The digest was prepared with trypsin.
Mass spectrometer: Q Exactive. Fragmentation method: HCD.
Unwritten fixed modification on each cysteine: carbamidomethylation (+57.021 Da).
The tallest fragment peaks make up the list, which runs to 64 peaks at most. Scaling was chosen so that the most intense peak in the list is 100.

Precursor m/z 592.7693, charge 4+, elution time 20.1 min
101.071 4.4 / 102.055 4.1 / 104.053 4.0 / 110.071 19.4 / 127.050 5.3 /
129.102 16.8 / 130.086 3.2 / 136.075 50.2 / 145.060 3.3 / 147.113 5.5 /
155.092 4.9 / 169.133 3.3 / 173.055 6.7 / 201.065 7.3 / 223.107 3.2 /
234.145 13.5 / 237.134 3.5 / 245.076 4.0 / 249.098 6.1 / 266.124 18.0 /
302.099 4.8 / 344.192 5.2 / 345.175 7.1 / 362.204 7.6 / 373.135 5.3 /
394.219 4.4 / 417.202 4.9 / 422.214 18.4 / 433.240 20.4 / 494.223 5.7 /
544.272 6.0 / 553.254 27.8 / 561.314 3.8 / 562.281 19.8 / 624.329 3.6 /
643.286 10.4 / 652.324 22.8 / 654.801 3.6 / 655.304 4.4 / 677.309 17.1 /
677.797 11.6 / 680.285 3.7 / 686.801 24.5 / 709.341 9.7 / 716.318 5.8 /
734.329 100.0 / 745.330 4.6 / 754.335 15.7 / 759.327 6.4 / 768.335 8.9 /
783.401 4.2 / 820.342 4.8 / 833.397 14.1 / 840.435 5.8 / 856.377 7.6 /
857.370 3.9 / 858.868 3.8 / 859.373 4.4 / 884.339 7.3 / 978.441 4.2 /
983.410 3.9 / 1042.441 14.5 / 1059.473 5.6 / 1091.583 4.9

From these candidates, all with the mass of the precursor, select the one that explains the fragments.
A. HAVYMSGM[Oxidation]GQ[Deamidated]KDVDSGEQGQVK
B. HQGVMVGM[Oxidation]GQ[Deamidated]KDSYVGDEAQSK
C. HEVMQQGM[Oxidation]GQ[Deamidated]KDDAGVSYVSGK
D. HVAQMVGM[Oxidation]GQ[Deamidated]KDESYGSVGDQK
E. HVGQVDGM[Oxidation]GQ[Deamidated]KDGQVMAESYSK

Option: B; peptide: HQGVMVGM[Oxidation]GQ[Deamidated]KDSYVGDEAQSK.

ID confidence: good
Explained peaks: 101.071 is imm(Q), 102.055 is imm(E), 104.053 is imm(M), 110.071 is imm(H), 129.102 is y1-H2O, 130.086 is y1-NH3, 136.075 is imm(Y), 145.060 is int. GD-CO, 147.113 is y1, 173.055 is int. GD, 234.145 is y2, 245.076 is int. DE, 249.098 is b2-NH3, 266.124 is b2, 302.099 is int. GDE, 344.192 is y3-H2O, 345.175 is y3-NH3, 362.204 is y3, 373.135 is int. GDEA, 394.219 is a4, 417.202 is y8²⁺, 422.214 is b4, 433.240 is y4, 494.223 is int. KDSY, 544.272 is y5-H2O, 553.254 is b5, 562.281 is y5, 624.329 is a6, 643.286 is b12²⁺, 652.324 is b6, 654.801 is y12-H2O²⁺, 655.304 is y12-NH3²⁺, 677.309 is y6, 677.797 is b13-H2O²⁺, 686.801 is b13²⁺, 709.341 is b7, 716.318 is y7-H2O, 734.329 is y7, 759.327 is b14-H2O²⁺, 768.335 is b14²⁺, 833.397 is y8, 856.377 is b8, 858.868 is y16²⁺, 859.373 is y16²⁺ M+1, 978.441 is b10-CH4SO, 1042.441 is b10